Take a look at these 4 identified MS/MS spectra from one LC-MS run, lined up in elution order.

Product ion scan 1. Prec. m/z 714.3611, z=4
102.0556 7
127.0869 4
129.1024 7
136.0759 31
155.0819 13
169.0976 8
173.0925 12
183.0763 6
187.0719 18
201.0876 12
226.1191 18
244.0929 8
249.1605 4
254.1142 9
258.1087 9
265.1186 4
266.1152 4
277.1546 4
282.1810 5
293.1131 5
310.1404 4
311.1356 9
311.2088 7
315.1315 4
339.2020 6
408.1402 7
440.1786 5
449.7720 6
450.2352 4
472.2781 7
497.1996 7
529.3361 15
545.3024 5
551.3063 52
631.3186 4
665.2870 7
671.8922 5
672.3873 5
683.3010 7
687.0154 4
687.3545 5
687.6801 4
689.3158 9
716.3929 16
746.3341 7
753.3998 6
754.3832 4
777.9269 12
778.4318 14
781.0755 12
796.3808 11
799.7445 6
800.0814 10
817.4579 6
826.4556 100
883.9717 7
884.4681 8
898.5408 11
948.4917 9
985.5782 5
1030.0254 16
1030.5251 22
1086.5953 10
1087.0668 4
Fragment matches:
| m/z | ion |
|---|---|
| 529.3361 | y5 |
| 898.5408 | y9 |
| 449.7720 | y9++ |
| 985.5782 | y10 +S |
| 671.8922 | y13++ +QKT |
| 777.9269 | y15++ +PD |
| 826.4556 | y16++ +P |
| 551.3063 | y16+++ |
| 883.9717 | y17++ +D |
| 948.4917 | y18++ +E |
| 1030.0254 | y19++ +Y |
| 687.0154 | y19+++ |
| 799.7445 | y23+++ |
| 201.0876 | b2 +EA |
| 683.3010 | b8 |
| 796.3808 | b9 +L |
| 129.1024 | y1-H2O |
| 817.4579 | y16-H2O++ |
| 183.0763 | b2-H2O |
| 254.1142 | b3-H2O |
| 311.1356 | b4-H2O |
| 440.1786 | b5-H2O |
| 497.1996 | b6-H2O |
| 665.2870 | b8-H2O |
| 102.0556 | a1 |
| 173.0925 | a2 |
| 127.0869 | int(GP-CO) |
| 155.0819 | int(GP) |
| 169.0976 | int(PA) |
| 187.0719 | int(GE) |
| 226.1191 | int(GPA) |
| 244.0929 | int(DQ) |
| 249.1605 | int(LY-CO) |
| 258.1087 | int(AGE) |
| 265.1186 | int(YE-CO) |
| 277.1546 | int(LY) |
| 282.1810 | int(PAL) |
| 293.1131 | int(YE) |
| 310.1404 | int(DPP) |
| 315.1315 | int(AGEG) |
| 339.2020 | int(GPAL) |
| 408.1402 | int(YED) |
| 689.3158 | int(PALYED) |
| 136.0759 | imm. Y |
| 687.3545 | y19+++ 13C |
| 778.4318 | y15++ 13C |
| 800.0814 | y23+++ 13C |
| 884.4681 | y17++ 13C |
| 1030.5251 | y19++ 13C |
Leading candidate: EAAGEGPALYEDPPDQKTSPSGKPATLK, 0.90
Protein's organism: Homo sapiens
Observed mass: 2853.415 Da

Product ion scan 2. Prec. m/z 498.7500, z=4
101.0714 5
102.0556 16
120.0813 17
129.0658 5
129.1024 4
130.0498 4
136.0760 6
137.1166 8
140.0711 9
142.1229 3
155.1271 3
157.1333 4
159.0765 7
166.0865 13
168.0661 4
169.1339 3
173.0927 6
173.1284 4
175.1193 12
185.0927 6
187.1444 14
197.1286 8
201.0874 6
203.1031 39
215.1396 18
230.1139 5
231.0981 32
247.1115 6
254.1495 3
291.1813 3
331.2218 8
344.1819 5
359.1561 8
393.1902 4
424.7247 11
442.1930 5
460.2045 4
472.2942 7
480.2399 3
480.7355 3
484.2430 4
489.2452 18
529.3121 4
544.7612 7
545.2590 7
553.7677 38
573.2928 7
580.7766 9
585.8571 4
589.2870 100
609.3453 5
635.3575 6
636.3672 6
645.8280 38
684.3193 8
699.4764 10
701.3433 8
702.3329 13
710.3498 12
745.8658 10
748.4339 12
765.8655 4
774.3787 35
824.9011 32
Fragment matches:
| m/z | ion |
|---|---|
| 175.1193 | y1 +R |
| 331.2218 | y2 +R |
| 424.7247 | y6++ |
| 489.2452 | y7++ +E |
| 553.7677 | y8++ +E |
| 589.2870 | y9++ +A |
| 393.1902 | y9+++ |
| 645.8280 | y10++ +I |
| 710.3498 | y11++ +E |
| 745.8658 | y12++ +A |
| 774.3787 | y13++ +G |
| 824.9011 | y14++ +T |
| 231.0981 | b2 +TE |
| 344.1819 | b3 +I |
| 573.2928 | b6 +TGA |
| 702.3329 | b7 +E |
| 480.2399 | y7-H2O++ |
| 480.7355 | y7-NH3++ |
| 544.7612 | y8-H2O++ |
| 545.2590 | y8-NH3++ |
| 580.7766 | y9-NH3++ |
| 701.3433 | y11-H2O++ |
| 765.8655 | y13-NH3++ |
| 484.2430 | b5-H2O |
| 684.3193 | b7-H2O |
| 203.1031 | a2 |
| 101.0714 | int(GA-CO) |
| 129.0658 | int(GA) |
| 159.0765 | int(TG) |
| 173.0927 | int(AE-CO) |
| 187.1444 | int(IT-CO) |
| 197.1286 | int(IT-H2O) |
| 201.0874 | int(AE) |
| 215.1396 | int(IT) |
| 230.1139 | int(TGA) |
| 359.1561 | int(TGAE) |
| 102.0556 | imm. E |
Leading candidate: TEITGAEIAEEMEKERR, 0.99
Protein's organism: Homo sapiens
Observed mass: 1990.971 Da

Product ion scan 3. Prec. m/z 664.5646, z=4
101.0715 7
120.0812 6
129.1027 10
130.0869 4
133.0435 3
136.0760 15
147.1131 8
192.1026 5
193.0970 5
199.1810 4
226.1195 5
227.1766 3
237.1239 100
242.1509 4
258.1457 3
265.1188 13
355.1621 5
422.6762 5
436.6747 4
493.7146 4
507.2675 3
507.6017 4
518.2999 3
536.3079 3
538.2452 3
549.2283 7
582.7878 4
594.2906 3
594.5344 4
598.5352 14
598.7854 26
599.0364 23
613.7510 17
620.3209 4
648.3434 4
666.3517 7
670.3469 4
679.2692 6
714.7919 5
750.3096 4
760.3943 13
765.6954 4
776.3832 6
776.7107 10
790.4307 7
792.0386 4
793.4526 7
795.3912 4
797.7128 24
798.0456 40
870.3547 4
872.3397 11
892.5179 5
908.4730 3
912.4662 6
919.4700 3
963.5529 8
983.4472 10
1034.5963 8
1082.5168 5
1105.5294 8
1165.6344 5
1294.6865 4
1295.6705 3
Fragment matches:
| m/z | ion |
|---|---|
| 147.1131 | y1 +K |
| 536.3079 | y4 +FLE |
| 793.4526 | y6 +KE |
| 892.5179 | y7 +V |
| 963.5529 | y8 +A |
| 1034.5963 | y9 +A |
| 1165.6344 | y10 +M |
| 1294.6865 | y11 +E |
| 760.3943 | y13++ +PQ |
| 507.2675 | y13+++ |
| 797.7128 | y21+++ |
| 598.5352 | y21++++ |
| 265.1188 | b2 +TY |
| 129.1027 | y1-H2O |
| 130.0869 | y1-NH3 |
| 258.1457 | y2-H2O |
| 518.2999 | y4-H2O |
| 237.1239 | a2 |
| 226.1195 | int(PQ) |
| 242.1509 | int(AAV) |
| 355.1621 | int(PQE) |
| 538.2452 | int(PGVM(ox)H) |
| 101.0715 | imm. Q |
| 120.0812 | imm. F |
| 133.0435 | imm. C(cam) |
| 136.0760 | imm. Y |
| 507.6017 | y13+++ 13C |
| 598.7854 | y21++++ 13C |
| 599.0364 | y21++++ 13C2 |
| 798.0456 | y21+++ 13C |
Leading candidate: TYPGVM(ox)HSSC(cam)PQEMAAVKEFLEK, 0.90
Protein's organism: Homo sapiens
Observed mass: 2654.229 Da

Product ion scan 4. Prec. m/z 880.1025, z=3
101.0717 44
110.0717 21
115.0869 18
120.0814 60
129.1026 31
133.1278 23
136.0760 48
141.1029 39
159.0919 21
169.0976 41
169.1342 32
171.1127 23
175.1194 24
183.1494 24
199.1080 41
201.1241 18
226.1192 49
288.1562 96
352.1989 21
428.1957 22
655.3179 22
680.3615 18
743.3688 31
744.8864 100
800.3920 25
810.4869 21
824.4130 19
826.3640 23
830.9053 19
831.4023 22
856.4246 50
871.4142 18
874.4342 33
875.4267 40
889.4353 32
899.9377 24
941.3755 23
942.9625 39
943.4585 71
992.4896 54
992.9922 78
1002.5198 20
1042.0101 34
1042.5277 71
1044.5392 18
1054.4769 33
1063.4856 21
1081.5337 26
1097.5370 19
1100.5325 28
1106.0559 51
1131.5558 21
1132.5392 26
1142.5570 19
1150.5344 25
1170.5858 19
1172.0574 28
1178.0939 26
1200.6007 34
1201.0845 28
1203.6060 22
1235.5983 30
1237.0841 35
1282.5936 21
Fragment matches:
| m/z | ion |
|---|---|
| 175.1194 | y1 +R |
| 1203.6060 | y10 |
| 680.3615 | y11++ +R |
| 744.8864 | y12++ +E |
| 830.9053 | y14++ +GD |
| 942.9625 | y16++ +SH |
| 992.4896 | y17++ +V |
| 1042.0101 | y18++ +V |
| 1106.0559 | y19++ +Q |
| 800.3920 | y21+++ +GM |
| 1235.5983 | y22++ +A |
| 856.4246 | y23+++ +P |
| 169.0976 | b2 +AP |
| 428.1957 | b5 +AGM |
| 655.3179 | b7 +QV |
| 1150.5344 | b12 |
| 1097.5370 | y19-NH3++ |
| 824.4130 | b9-NH3 |
| 1132.5392 | b12-H2O |
| 943.4585 | b18-NH3++ |
| 141.1029 | a2 |
| 874.4342 | prec-NH3+++ |
| 226.1192 | int(PAG) |
| 101.0717 | imm. Q |
| 110.0717 | imm. H |
| 159.0919 | imm. W |
| 831.4023 | y14++ 13C |
| 992.9922 | y17++ 13C |
Leading candidate: APAGMQVVSHGDERPAWLMSETLR, 0.90
Protein's organism: Homo sapiens
Observed mass: 2637.286 Da

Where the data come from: Taxonomy: Homo sapiens. Digestion enzyme: trypsin. Fragmentation = HCD.